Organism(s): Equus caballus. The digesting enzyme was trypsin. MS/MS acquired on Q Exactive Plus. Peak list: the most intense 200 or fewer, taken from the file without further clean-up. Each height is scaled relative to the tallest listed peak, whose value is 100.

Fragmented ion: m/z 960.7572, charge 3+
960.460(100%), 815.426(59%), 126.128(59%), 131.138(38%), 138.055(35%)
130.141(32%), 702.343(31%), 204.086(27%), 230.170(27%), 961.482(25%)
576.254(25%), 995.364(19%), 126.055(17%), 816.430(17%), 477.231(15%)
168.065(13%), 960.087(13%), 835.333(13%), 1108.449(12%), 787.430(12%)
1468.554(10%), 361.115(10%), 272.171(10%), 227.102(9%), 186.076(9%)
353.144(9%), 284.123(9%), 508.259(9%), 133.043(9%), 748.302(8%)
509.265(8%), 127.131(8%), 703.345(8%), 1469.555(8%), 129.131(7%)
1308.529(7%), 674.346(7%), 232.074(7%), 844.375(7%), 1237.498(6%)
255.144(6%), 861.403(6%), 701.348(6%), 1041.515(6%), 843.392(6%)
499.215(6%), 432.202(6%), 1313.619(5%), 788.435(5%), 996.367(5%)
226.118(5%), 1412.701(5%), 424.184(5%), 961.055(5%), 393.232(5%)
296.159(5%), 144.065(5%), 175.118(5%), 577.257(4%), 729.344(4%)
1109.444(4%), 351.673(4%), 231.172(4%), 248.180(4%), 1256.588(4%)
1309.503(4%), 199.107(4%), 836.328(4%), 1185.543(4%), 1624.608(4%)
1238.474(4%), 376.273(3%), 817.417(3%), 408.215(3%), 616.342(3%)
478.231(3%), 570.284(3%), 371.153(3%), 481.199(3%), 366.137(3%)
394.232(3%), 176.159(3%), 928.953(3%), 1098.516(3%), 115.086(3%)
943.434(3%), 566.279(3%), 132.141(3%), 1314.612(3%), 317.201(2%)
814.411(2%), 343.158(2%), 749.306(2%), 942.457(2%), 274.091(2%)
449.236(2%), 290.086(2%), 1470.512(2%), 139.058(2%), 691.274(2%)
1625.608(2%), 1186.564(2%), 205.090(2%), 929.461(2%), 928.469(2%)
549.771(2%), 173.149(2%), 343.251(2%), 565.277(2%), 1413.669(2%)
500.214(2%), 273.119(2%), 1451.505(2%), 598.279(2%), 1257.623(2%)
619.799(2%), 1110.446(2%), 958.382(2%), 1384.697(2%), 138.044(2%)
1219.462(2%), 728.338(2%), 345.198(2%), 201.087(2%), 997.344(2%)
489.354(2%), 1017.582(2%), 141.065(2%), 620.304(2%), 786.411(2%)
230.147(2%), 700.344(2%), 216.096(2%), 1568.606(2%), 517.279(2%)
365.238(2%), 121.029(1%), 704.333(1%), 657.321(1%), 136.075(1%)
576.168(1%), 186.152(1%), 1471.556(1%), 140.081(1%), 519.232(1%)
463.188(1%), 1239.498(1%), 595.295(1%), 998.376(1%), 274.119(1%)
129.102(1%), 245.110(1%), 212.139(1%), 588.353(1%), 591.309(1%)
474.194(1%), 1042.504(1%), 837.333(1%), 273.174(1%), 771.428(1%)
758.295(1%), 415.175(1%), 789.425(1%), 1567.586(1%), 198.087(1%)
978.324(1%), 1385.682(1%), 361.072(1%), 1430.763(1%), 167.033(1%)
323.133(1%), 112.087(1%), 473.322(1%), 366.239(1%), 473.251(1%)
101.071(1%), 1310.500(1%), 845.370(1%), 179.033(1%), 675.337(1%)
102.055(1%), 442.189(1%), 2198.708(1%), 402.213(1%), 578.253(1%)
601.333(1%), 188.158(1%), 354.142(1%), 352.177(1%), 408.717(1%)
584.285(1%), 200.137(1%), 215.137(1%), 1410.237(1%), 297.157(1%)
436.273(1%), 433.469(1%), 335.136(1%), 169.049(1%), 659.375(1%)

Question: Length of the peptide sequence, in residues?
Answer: 25 amino acid residues.

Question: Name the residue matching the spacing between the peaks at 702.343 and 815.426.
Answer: The distance between the peaks is 113.083, which fits the residue mass of leucine or isoleucine (L/I), 113.084.

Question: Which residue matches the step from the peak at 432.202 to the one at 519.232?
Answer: The gap is 87.030, which matches serine (S), residue mass 87.032.

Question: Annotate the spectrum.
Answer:
175.118: y1 +R
272.171: y2 +P
432.202: y3 +C[Carbamidomethyl]
519.232: y4 +S
576.254: y5 +G
691.274: y6 +D
748.302: y7 +G
835.333: y8 +S
995.364: y9 +C[Carbamidomethyl]
1108.449: y10 +L
1237.498: y11 +E
1308.529: y12 +A
1468.554: y13 +C[Carbamidomethyl]
317.201: b1 +[TMT6plex]-S
477.231: b2 +C[Carbamidomethyl]
702.343: b4 +PQ
815.426: b5 +L
1041.515: b7 +PE
1412.701: b12
255.144: y2-NH3
415.175: y3-NH3
449.236: a2
674.346: a4
787.430: a5
1384.697: a12
198.087: internal GSA-H2O
199.107: internal PE-CO
201.087: internal AE
216.096: internal GSA
226.118: internal PQ
227.102: internal PE
232.074: internal C[Carbamidomethyl]A
273.119: internal GSAG
274.119: internal LC[Carbamidomethyl]
284.123: internal PEG
361.115: internal C[Carbamidomethyl]AE
371.153: internal PEGS
442.189: internal PEGSA
499.215: internal PEGSAG
101.071: immonium Q
102.055: immonium E
112.087: immonium R-NH3
133.043: immonium C(cam)
230.170: cleaved tag
126.128: reporter ion
127.131: reporter ion
129.131: reporter ion
130.141: reporter ion
131.138: reporter ion
132.141: reporter ion M+1
231.172: cleaved tag M+1
273.174: y2 M+1
478.231: b2 M+1
500.214: internal PEGSAG M+1
577.257: y5 M+1
703.345: b4 M+1
749.306: y7 M+1
788.435: a5 M+1
816.430: b5 M+1
996.367: y9 M+1
1109.444: y10 M+1
1110.446: y10 M+2
1469.555: y13 M+1

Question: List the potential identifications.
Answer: [TMT6plex]-SC[Carbamidomethyl]PQLPEGSAGVC[Carbamidomethyl]AELC[Carbamidomethyl]SGDGSC[Carbamidomethyl]PR - 0.99

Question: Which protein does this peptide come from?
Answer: WAP domain-containing protein (F6VSH5), residues 19 to 43.

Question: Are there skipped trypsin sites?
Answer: No, none.